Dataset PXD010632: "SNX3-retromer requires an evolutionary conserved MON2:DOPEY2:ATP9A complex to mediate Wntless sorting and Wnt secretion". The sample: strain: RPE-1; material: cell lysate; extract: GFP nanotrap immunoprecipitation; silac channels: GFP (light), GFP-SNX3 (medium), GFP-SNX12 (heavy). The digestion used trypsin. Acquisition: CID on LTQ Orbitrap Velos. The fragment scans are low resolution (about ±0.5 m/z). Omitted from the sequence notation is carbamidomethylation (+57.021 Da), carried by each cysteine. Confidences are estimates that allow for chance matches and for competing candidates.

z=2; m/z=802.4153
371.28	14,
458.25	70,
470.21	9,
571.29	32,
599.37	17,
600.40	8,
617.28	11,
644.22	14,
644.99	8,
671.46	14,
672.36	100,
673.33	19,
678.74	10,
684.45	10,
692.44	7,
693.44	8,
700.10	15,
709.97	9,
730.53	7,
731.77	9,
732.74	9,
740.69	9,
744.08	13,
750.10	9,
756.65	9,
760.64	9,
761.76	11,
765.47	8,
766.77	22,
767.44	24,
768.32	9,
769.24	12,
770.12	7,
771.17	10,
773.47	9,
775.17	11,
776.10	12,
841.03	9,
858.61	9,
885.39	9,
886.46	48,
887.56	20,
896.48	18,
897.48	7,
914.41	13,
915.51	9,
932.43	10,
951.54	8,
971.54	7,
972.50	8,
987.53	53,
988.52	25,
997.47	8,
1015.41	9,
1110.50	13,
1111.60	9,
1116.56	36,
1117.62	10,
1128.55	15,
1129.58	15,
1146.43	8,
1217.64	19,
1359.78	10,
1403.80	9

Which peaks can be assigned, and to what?
371.28 = y2+, 458.25 = y3+, 470.21 = b5-H2O+, 571.29 = y4+, 617.28 = b6+, 672.36 = y5+, 673.33 = y5+ 13C, 693.44 = y12-H2O++, 767.44 = y6-H2O+, 768.32 = y6-H2O+ 13C, 886.46 = y7+, 887.56 = y7+ 13C, 914.41 = b9-H2O+, 915.51 = b9-H2O+ 13C, 932.43 = b9+, 987.53 = y8+, 988.52 = y8+ 13C, 1015.41 = b10-H2O+, 1116.56 = y9+, 1117.62 = y9+ 13C, 1128.55 = b11-H2O+, 1146.43 = b11+, 1217.64 = y10+, 1403.80 = y12+

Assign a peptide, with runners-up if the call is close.
VTDATETTITISWR(+10)
Estimated probability: 99%
Next best: none

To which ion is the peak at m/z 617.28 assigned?
m/z 617.28 is assigned as b6+, that is, the first 6 residues (VTDATE), charge 1+.